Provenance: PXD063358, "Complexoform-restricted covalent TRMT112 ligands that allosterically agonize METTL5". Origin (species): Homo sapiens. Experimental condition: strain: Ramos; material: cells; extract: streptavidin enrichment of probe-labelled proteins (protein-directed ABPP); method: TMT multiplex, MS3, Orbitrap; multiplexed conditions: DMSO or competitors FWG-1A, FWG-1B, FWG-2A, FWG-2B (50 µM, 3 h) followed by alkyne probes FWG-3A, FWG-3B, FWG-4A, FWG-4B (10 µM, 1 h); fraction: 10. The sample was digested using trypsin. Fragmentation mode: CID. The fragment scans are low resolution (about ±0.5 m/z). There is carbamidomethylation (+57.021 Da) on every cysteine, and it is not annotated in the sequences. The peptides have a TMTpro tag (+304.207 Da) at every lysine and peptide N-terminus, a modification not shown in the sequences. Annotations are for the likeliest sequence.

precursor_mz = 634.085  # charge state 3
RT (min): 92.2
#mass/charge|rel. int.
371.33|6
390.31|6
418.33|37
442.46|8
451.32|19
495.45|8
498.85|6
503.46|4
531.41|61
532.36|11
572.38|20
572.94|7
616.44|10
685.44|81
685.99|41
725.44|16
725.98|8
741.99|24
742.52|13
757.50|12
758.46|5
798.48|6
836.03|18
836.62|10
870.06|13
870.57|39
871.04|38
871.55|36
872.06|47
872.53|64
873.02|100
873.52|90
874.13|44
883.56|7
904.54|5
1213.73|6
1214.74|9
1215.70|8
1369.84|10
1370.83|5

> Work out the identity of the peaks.
y1 (451.32); y2 (883.56); y2 2+ (442.46); y3 2+ (498.85); y4 2+ (572.38); y6 (1369.84); y6 2+ (685.44); y7 2+ (741.99); y7 3+ (495.45); b1 (418.33); b2 (531.41); b4 (757.50); b5 (904.54); b7 2+ (725.44); a1 (390.31); a2 (503.46); b2 M+1 (532.36); b4 M+1 (758.46); y6 M+1 (1370.83)

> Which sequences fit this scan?
LIPEFIKK (near certain, 99%)

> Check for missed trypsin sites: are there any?
Total missed: 1 (after K7).

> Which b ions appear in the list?
b1, b2, b4, b5 and b7.

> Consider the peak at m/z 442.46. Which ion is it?
Identity of m/z 442.46: y2 2+ - the last 2 residues (KK), charge 2+.

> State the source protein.
Raftlin (RFTN1, Q14699), residues 140 to 147.